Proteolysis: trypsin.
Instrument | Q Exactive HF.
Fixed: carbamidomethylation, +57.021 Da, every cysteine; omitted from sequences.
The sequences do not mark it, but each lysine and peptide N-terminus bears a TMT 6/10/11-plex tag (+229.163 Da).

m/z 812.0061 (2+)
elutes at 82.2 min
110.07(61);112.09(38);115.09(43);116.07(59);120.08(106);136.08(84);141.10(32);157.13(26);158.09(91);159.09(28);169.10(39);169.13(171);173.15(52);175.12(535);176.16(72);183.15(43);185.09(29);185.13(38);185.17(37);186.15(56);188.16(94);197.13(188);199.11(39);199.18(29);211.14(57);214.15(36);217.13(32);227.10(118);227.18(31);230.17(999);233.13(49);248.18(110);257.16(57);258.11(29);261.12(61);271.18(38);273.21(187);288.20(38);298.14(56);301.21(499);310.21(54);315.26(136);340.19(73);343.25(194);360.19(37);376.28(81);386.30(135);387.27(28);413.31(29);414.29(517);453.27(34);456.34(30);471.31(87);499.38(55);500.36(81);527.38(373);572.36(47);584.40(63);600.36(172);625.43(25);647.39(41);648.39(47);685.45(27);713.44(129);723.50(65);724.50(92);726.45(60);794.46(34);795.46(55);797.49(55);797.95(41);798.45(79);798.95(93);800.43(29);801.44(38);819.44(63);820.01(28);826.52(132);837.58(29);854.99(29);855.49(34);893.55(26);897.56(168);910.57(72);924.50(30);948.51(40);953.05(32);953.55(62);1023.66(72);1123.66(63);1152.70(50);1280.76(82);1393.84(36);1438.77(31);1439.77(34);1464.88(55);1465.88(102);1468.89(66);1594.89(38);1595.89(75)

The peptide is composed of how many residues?
It has 12 residues.

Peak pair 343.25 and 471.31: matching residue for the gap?
A gap of 128.06 fits glutamine (Q), residue mass 128.06.

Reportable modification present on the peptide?
None to report.

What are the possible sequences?
LQEILAPEIIVR
Conf.: 99%
Alternatives: none

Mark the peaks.
imm R-NH3	112.09
y1-NH3+	158.09
y1+	175.12
cleaved tag	230.17
y2-NH3+	257.16
internal APE	298.14
a1+	315.26
internal PEI	340.19
b1+	343.25
y3+	387.27
internal PEII	453.27
b2+	471.31
y4+	500.36
a3+	572.36
b3+	600.36
a4+	685.45
b4+	713.44
y6+	726.45
y7+	797.49
b5+	826.52
y8-NH3+	893.55
b6+	897.56
y8+	910.57
y9+	1023.66
b8+	1123.66
y10+	1152.70
y11+	1280.76
Likely also present: ALLPVLPSKEEFPYVIR [z=3] - y2+ 288.20, b2+ 414.29, b3+ 527.38, y5+ 647.39, b5+ 723.50, y6+ 794.46